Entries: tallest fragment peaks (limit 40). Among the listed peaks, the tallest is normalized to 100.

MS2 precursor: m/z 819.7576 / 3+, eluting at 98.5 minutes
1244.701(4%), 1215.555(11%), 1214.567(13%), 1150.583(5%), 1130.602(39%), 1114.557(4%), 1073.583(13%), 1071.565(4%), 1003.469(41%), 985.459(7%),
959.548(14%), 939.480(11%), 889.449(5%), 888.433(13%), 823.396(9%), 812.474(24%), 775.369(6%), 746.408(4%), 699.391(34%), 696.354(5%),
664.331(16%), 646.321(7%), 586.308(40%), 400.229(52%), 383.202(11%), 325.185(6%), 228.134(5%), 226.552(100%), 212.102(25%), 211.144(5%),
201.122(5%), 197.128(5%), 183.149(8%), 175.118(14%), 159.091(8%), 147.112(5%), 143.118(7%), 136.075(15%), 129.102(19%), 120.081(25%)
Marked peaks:
y(1) +R: 175.118
y(3) +PQ: 400.229
y(4) +W: 586.308
y(5) +L: 699.391
y(6) +L: 812.474
y(7) +F: 959.548
y(8) +N: 1073.583
y(9) +G: 1130.602
b(6): 646.321
b(7) +E: 775.369
b(9) +LD: 1003.469
b(11) +PN: 1214.567
b(12)²⁺ +I: 664.331
b(15)²⁺ +GNF: 823.396
y(3)-NH3: 383.202
b(9)-CH4SO: 939.480
b(9)-H2O: 985.459
PN internal: 212.102
NI internal: 228.134
PNI internal: 325.185
Imm-F: 120.081
Imm-W: 159.091
Shortlist:
1. KAADLM[Oxidation]ELDPNIGNFLLWPQR	high, 99%
PTMs: oxidation on M6
Elemental formula: C111H173N29O32S
Calculated mass: 2456.2522 Da
Protein match: Glutamate dehydrogenase (Ferpe_1357, H9UD41)
Protein positions: 25-45
Protein's organism: Fervidobacterium pennivorans
Termini: one end was not made by the enzyme
Residues the ladder does not order: K1-M6, L8-D9, P10-N11, P19-Q20

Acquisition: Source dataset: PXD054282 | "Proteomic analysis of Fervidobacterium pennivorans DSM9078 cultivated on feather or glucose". The sample under study is from Fervidobacterium pennivorans DSM 9078. Experimental condition: strain: DSM 9078; genome: CP003260. Protease used: trypsin. The peptides were measured on Orbitrap Exploris 480.